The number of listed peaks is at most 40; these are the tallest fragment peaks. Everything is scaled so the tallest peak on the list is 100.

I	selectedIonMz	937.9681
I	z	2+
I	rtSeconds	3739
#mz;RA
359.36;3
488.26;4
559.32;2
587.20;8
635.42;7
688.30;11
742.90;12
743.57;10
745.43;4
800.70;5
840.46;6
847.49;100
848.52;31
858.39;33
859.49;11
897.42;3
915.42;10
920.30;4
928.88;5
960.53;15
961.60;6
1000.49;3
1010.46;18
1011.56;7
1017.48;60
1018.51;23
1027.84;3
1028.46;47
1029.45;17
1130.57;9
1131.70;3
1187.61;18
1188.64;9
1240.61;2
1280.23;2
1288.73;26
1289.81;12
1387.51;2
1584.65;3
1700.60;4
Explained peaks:
847.49: y7
1017.48: y9
1028.46: b10
858.39: b8
848.52: y7 M+1
1288.73: y12
1018.51: y9 M+1
1187.61: y11
1010.46: b10-H2O
1029.45: b10 M+1
960.53: y8
1289.81: y12 M+1
742.90: y14^2
859.49: b8 M+1
688.30: b6
915.42: b9
1188.64: y11 M+1
1130.57: y10
587.20: b5
635.42: y5
1011.56: b10-H2O M+1
840.46: b8-H2O
961.60: y8 M+1
928.88: p-H2O^2
800.70: y15^2
745.43: b7
1131.70: y10 M+1
897.42: b9-H2O
359.36: y3
559.32: a5
1240.61: b12
1387.51: b13
Assignment: GW[Dioxidation]DPVTGLGLPDFEALR (prob. 85%)
Modified residues: dioxidation on W2; Theoretical neutral mass: 1873.9210 Da; Mass error: +0.3 ppm; Bonds covered: 11 of 16; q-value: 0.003; Measured neutral mass: 1873.922 Da

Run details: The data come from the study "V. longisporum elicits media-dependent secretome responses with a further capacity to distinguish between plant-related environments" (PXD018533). The sample material stems from Verticillium longisporum. The enzyme used for digestion was trypsin. Tandem mass spectra were obtained on LTQ Orbitrap Velos by means of CID fragmentation. Fragment masses are of low resolution, good to about 0.5 m/z.